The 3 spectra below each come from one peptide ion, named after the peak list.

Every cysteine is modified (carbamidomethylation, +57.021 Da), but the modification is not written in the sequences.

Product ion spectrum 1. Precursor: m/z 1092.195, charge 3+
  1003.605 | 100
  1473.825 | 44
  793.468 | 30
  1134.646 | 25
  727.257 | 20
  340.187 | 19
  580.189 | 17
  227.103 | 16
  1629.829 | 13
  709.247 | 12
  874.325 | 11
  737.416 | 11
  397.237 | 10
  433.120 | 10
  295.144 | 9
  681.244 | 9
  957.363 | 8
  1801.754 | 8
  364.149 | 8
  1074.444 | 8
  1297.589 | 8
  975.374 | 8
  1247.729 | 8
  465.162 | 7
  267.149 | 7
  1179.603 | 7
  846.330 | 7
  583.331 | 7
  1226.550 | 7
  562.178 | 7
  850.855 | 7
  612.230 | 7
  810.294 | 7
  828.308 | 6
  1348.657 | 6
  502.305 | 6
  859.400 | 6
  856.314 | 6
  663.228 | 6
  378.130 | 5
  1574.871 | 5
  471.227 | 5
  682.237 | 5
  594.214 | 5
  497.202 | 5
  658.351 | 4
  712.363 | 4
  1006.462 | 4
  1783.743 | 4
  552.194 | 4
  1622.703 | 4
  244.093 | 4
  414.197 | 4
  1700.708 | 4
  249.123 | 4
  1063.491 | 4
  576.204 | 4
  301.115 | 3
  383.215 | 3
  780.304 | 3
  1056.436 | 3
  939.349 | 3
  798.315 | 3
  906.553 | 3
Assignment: IGAGDQGLM[Oxidation]FGYACNETPELMPLPISLAHR
Est. probability: 99%
Runners-up: none in contention
Fragment matches:
- int. PE, 227.103
- int. DQ, 244.093
- int. GDQ, 301.115
- int. PEL, 340.187
- y3+, 383.215
- y7++, 397.237
- b5+, 414.197
- int. PELM, 471.227
- y9++, 502.305
- y5+, 583.331
- b8+, 712.363
- y13++, 737.416
- y7+, 793.468
- b9+, 859.400
- y8+, 906.553
- y9+, 1003.605
- b10+, 1006.462
- b11+, 1063.491
- y10+, 1134.646
- b12+, 1226.550
- y11+, 1247.729
- b13+, 1297.589
- y13+, 1473.825
- y14+, 1574.871
- b16+, 1700.708
- b17-H2O+, 1783.743
- b17+, 1801.754

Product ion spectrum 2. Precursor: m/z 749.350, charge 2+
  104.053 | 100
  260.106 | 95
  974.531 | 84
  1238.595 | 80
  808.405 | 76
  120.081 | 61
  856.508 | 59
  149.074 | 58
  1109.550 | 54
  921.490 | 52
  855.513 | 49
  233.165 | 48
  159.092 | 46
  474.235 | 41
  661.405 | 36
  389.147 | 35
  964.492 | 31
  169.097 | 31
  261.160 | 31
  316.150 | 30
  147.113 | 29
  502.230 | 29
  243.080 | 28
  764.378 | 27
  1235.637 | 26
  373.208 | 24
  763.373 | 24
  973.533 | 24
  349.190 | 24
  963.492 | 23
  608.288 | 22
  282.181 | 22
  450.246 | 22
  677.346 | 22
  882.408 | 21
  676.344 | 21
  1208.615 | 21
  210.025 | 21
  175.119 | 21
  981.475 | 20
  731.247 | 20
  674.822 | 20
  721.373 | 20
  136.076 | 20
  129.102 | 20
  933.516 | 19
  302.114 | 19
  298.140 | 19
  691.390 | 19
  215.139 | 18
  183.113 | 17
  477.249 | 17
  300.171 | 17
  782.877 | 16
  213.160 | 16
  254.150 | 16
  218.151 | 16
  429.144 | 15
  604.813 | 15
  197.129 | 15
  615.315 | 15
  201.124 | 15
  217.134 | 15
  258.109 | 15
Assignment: MQEGMLSLMQMAK
Est. probability: 99%
Runners-up: none in contention
Fragment matches:
- imm(M), 104.053
- y1-H2O+, 129.102
- y1+, 147.113
- y2-NH3+, 201.124
- y2+, 218.151
- b2-NH3+, 243.080
- b2+, 260.106
- y3+, 349.190
- b3+, 389.147
- b4-NH3+, 429.144
- y4+, 477.249
- y5+, 608.288
- y12-H2O++, 674.822
- y6+, 721.373
- y7+, 808.405
- y8+, 921.490
- y10+, 1109.550
- y11+, 1238.595

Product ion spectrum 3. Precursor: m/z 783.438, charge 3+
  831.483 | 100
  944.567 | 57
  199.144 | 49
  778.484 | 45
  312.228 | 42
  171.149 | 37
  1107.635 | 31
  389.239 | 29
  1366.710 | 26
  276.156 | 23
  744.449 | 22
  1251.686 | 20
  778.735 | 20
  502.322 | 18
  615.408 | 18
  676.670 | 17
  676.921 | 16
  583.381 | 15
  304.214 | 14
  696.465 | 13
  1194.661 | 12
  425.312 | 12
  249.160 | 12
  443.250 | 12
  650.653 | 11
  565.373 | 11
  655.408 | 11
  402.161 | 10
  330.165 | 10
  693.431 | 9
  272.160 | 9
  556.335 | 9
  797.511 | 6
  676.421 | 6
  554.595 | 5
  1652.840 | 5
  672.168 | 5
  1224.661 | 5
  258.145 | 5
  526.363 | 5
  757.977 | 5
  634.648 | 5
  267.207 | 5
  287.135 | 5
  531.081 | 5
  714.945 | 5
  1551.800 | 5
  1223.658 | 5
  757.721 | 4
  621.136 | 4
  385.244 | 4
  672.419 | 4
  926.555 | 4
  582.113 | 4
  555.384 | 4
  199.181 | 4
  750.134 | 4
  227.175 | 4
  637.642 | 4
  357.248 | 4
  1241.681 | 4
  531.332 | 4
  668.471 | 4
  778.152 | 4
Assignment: VVLLTGITGQDGSYLSELLLEK
Est. probability: 99%
Runners-up: none in contention
Fragment matches:
- a2+, 171.149
- b2+, 199.144
- int. LL-CO, 199.181
- int. LL, 227.175
- y2-H2O+, 258.145
- int. LTG, 272.160
- y2+, 276.156
- int. TGQ, 287.135
- b3+, 312.228
- int. LSE, 330.165
- int. LLTG, 385.244
- y3+, 389.239
- int. TGQD, 402.161
- b4+, 425.312
- int. LSEL, 443.250
- y4+, 502.322
- b5+, 526.363
- a6+, 555.384
- b6-H2O+, 565.373
- b6+, 583.381
- y5+, 615.408
- a7+, 668.471
- b7+, 696.465
- y6+, 744.449
- b8+, 797.511
- y7+, 831.483
- y8-H2O+, 926.555
- y8+, 944.567
- y9+, 1107.635
- y10+, 1194.661
- b13-H2O+, 1223.658
- b13-H2O+ isotope, 1224.661
- b13+, 1241.681
- y11+, 1251.686
- y12+, 1366.710
- y14+, 1551.800
- y15+, 1652.840

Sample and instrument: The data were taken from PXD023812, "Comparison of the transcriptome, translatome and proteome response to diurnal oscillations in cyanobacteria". Sample origin: Synechocystis sp. PCC 6803 substr. GT-I. Sample details: strain: PCC 6803 substrain GT-I; material: cells; medium: BG-11; setting: turbidostat photobioreactor, artificial day-night light regime, 7% CO2. Protease: trypsin. Fragmentation by HCD; spectra measured on Q Exactive HF.